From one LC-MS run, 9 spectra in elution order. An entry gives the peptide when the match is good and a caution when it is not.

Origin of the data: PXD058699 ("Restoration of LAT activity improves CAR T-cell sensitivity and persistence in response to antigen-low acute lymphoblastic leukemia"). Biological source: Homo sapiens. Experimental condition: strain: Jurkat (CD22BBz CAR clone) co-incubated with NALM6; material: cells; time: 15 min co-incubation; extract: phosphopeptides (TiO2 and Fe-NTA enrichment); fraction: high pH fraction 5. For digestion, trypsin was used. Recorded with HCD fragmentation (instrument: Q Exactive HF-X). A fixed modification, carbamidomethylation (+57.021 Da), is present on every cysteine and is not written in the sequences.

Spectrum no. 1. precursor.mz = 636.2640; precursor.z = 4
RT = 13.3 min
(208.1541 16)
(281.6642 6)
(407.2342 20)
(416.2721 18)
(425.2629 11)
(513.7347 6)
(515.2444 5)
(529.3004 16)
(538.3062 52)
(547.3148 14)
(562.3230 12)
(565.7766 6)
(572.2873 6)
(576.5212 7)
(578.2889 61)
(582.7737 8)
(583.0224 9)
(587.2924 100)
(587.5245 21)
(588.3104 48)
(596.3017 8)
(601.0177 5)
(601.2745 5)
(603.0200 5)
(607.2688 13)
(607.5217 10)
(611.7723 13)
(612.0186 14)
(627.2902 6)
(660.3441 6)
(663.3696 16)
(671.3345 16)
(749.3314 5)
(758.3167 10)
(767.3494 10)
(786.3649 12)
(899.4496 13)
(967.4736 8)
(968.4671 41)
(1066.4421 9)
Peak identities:
y3 425.2629
y4 562.3230
y4++ 281.6642
y5 663.3696
b8-H3PO4++ 513.7347
b13-H3PO4++ 758.3167
parent-H3PO4++++ 611.7723
parent-H3PO4++++ 13C 612.0186
Possible identities: {"ERREEQT(+79.97)DTSDGES(+79.97)VTHHIR": "35%", "ERREEQTDTS(+79.97)DGES(+79.97)VTHHIR": "20%", "ERREEQT(+79.97)DTS(+79.97)DGESVTHHIR": "10%", "ERREEQTDT(+79.97)SDGES(+79.97)VTHHIR": "10%"}
Too few site-determining ions to place the modification firmly.

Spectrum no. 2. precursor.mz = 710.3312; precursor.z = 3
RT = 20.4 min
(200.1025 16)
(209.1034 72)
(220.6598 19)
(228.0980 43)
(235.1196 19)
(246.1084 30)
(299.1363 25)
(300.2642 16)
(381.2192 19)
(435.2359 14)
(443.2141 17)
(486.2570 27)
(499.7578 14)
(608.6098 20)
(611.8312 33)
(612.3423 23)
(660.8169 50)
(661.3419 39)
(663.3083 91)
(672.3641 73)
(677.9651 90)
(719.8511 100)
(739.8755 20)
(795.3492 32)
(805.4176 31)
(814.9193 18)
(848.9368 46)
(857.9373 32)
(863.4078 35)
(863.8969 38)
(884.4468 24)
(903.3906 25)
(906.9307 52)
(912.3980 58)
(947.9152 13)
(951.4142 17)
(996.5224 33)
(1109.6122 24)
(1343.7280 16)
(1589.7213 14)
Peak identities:
y11 996.5224
y12 1109.6122
y14 1343.7280
y14++ 672.3641
y18++ 863.4078
y19++ 906.9307
b3 246.1084
y19-H3PO4++ 857.9373
b3-H2O 228.0980
b4-H2O 299.1363
Possible identities: {"SGTASGGST(+79.97)PHLGGPGPGRPSSK": "50%", "SGTASGGS(+79.97)TPHLGGPGPGRPSSK": "35%"}
Too few site-determining ions to place the modification firmly.

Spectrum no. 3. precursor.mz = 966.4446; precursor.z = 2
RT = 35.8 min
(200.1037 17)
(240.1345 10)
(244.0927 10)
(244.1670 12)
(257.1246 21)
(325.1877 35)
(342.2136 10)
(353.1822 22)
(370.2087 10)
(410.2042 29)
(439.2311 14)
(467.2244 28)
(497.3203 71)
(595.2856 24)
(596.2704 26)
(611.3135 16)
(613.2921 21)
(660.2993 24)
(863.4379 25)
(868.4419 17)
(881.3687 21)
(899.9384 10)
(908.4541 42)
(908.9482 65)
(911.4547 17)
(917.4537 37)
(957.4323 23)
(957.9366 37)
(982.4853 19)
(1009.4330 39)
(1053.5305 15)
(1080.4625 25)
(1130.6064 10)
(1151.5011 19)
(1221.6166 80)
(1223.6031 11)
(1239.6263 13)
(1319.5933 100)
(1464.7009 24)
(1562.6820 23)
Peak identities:
y2 244.1670
y4 497.3203
y7 881.3687
y9 1009.4330
y10 1080.4625
y11 1151.5011
y13 1319.5933
y13++ 660.2993
y16 1562.6820
b2 200.1037
b3 257.1246
b4 370.2087
b7 613.2921
y9-H3PO4 911.4547
y10-H3PO4 982.4853
y11-H3PO4 1053.5305
y13-H3PO4 1221.6166
y13-H3PO4++ 611.3135
y16-H3PO4 1464.7009
b4-NH3 353.1822
b5-NH3 410.2042
b6-NH3 467.2244
b7-H2O 595.2856
b7-NH3 596.2704
a4 342.2136
parent-H3PO4++ 917.4537
parent-H2O++ 957.4323
parent-NH3++ 957.9366
int PAA 240.1345
int GGE 244.0927
int PAAAGA 439.2311
Possible identities: {"QAGIGGEPAAAGAGCS(+79.97)PRPK": "99%"}

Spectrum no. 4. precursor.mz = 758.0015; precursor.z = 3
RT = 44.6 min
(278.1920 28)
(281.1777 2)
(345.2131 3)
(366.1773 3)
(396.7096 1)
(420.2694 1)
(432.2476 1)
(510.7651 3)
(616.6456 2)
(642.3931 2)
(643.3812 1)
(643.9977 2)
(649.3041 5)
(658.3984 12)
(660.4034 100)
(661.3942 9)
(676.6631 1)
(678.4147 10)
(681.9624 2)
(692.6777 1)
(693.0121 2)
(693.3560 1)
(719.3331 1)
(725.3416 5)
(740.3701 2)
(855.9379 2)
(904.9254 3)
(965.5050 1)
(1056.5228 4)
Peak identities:
y3 345.2131
y4 432.2476
y18+++ 681.9624
b3 366.1773
y10-H3PO4 1056.5228
y17-H3PO4++ 904.9254
b10-H3PO4++ 510.7651
parent-H3PO4+++ 725.3416
Possible identities: {"VEHGSGLTRT(+79.97)PSS(+79.97)EEISPTK": "10%", "VEHGSGLTRT(+79.97)PS(+79.97)SEEISPTK": "10%", "VEHGS(+79.97)GLTRTPSS(+79.97)EEISPTK": "10%", "VEHGS(+79.97)GLTRTPS(+79.97)SEEISPTK": "5%"}
Too few site-determining ions to place the modification firmly.

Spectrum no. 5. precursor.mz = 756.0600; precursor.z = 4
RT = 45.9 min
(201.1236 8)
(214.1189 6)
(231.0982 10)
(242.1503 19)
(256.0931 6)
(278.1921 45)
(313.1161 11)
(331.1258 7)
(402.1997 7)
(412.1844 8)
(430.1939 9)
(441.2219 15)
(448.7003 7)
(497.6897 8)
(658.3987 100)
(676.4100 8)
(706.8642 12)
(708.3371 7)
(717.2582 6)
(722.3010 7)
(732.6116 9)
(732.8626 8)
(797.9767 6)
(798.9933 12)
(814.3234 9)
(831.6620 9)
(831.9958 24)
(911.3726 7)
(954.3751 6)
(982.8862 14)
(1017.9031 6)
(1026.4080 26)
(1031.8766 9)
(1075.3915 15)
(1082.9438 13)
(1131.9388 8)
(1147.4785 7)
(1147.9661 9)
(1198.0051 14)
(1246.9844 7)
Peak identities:
y3 441.2219
y7++ 497.6897
y17++ 1031.8766
y18++ 1075.3915
y18+++ 717.2582
y19++ 1131.9388
y20+++ 797.9767
y21++ 1246.9844
y21+++ 831.6620
b3 214.1189
b5 430.1939
y7-H3PO4++ 448.7003
y16-H3PO4++ 954.3751
y17-H3PO4++ 982.8862
y18-H3PO4++ 1026.4080
y19-H3PO4++ 1082.9438
y20-H3PO4++ 1147.4785
y21-H3PO4++ 1198.0051
b5-H2O 412.1844
a5 402.1997
int GGSE 331.1258
y21+++ 13C 831.9958
Possible identities: {"VGGSEVTELSGSGHDSSYYDDRS(+79.97)DHER": "75%", "VGGSEVTELSGS(+79.97)GHDSSYYDDRSDHER": "5%"}
Too few site-determining ions to place the modification firmly.

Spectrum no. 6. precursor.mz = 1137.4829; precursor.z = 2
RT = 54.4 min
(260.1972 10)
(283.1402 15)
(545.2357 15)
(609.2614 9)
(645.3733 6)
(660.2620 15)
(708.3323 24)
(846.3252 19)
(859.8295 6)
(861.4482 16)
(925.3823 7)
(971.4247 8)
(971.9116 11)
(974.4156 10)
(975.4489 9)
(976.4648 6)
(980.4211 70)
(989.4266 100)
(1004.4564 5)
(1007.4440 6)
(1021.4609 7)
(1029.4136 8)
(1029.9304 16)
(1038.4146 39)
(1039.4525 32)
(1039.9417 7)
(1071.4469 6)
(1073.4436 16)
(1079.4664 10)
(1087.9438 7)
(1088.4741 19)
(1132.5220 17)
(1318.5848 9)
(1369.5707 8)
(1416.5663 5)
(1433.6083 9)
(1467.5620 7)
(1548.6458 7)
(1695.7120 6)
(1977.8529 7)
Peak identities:
y2 260.1972
y5 645.3733
y7 861.4482
y8 976.4648
y12 1416.5663
y18++ 1038.4146
y19++ 1087.9438
y10-H3PO4 1132.5220
y12-H3PO4 1318.5848
y13-H3PO4 1433.6083
y14-H3PO4 1548.6458
y15-H3PO4 1695.7120
y18-H3PO4 1977.8529
y18-H3PO4++ 989.4266
y18-H2O++ 1029.4136
parent-H3PO4++ 1088.4741
int PGQ 283.1402
int PGQFD 545.2357
int PGQFDD 660.2620
Possible identities: {"VVPGQFDDADSS(+79.97)DSENRDLK": "60%", "VVPGQFDDADS(+79.97)SDSENRDLK": "40%"}
Too few site-determining ions to place the modification firmly.

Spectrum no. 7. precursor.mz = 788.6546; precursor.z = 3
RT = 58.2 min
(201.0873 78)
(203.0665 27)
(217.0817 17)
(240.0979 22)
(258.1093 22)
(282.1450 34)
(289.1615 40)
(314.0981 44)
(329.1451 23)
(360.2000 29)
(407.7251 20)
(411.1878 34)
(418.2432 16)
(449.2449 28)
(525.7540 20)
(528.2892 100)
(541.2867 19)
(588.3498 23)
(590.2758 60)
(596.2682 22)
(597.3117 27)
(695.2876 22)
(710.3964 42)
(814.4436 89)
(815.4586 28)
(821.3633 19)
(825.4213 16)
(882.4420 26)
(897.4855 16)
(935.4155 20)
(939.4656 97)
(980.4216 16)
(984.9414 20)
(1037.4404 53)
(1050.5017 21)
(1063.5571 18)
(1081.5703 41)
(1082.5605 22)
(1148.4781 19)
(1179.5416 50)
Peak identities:
y3 418.2432
y5 588.3498
y7 814.4436
y7++ 407.7251
y10 1179.5416
y10++ 590.2758
b2 203.0665
y8-H3PO4 897.4855
y8-H3PO4++ 449.2449
y10-H3PO4 1081.5703
y10-H3PO4++ 541.2867
b3-H2O 314.0981
Possible identities: {"DSESSNDDTSFPST(+79.97)PEGIKDR": "90%"}

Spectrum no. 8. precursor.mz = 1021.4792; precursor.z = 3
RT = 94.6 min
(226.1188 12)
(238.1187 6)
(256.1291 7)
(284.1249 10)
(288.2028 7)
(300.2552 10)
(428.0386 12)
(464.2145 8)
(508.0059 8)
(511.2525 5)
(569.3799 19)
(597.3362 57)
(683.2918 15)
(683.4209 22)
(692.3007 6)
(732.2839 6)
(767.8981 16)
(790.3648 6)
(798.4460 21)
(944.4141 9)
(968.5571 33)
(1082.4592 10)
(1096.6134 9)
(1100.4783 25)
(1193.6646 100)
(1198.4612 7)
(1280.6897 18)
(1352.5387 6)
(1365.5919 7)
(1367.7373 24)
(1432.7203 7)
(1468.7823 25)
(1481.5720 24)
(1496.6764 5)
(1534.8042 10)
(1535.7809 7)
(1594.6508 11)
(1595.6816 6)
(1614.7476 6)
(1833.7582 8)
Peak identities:
y2 288.2028
y5 569.3799
y6 683.4209
y7 798.4460
y9 968.5571
y10 1096.6134
y11 1193.6646
y11++ 597.3362
y12 1280.6897
y13 1367.7373
y14 1468.7823
b5 464.2145
b9 944.4141
b11 1198.4612
b13 1352.5387
b14 1481.5720
b15 1594.6508
b11-H3PO4 1100.4783
b14-H3PO4++ 692.3007
b14-H2O++ 732.2839
b15-H3PO4 1496.6764
int PQ 226.1188
int PGT-H2O 238.1187
int PGT 256.1291
int PGE 284.1249
int PQGLD 511.2525
Possible identities: {"(-17.03)-QPPGTQQSHSS(+79.97)PGEITSSPQGLDNPALLR": "55%", "(-17.03)-QPPGTQQSHS(+79.97)SPGEITSSPQGLDNPALLR": "35%", "(-17.03)-QPPGTQQS(+79.97)HSSPGEITSSPQGLDNPALLR": "5%"}
Too few site-determining ions to place the modification firmly.

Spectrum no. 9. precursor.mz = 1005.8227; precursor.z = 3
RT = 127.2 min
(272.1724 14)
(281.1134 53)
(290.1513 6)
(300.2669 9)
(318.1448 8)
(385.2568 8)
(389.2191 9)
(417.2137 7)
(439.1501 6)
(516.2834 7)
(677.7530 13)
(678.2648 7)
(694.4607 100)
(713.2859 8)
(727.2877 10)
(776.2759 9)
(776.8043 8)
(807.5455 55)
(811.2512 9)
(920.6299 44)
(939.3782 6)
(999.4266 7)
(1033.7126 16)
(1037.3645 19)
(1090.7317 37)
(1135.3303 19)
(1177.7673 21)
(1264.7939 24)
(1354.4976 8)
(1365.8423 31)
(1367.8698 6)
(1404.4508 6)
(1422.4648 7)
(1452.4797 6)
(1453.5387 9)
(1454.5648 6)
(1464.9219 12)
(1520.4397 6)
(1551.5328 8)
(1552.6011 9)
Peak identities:
y2 272.1724
y3 385.2568
y6 694.4607
y7 807.5455
y8 920.6299
y9 1033.7126
y10 1090.7317
y11 1177.7673
y12 1264.7939
y13 1365.8423
y14 1464.9219
b9 1135.3303
b12 1452.4797
b13 1551.5328
b13++ 776.2759
b7-H3PO4 811.2512
b9-H3PO4 1037.3645
b12-H3PO4 1354.4976
b12-H3PO4++ 677.7530
b13-H3PO4++ 727.2877
b19-H3PO4++ 999.4266
int PGY 318.1448
int PGYV 417.2137
int PGYVV 516.2834
Possible identities: {"SDS(+79.97)RSES(+79.97)PEPGYVVTSSGLLLPVLLPR": "30%", "SDSRS(+79.97)ES(+79.97)PEPGYVVTSSGLLLPVLLPR": "30%", "S(+79.97)DSRSES(+79.97)PEPGYVVTSSGLLLPVLLPR": "25%", "SDS(+79.97)RS(+79.97)ESPEPGYVVTSSGLLLPVLLPR": "5%"}
Too few site-determining ions to place the modification firmly.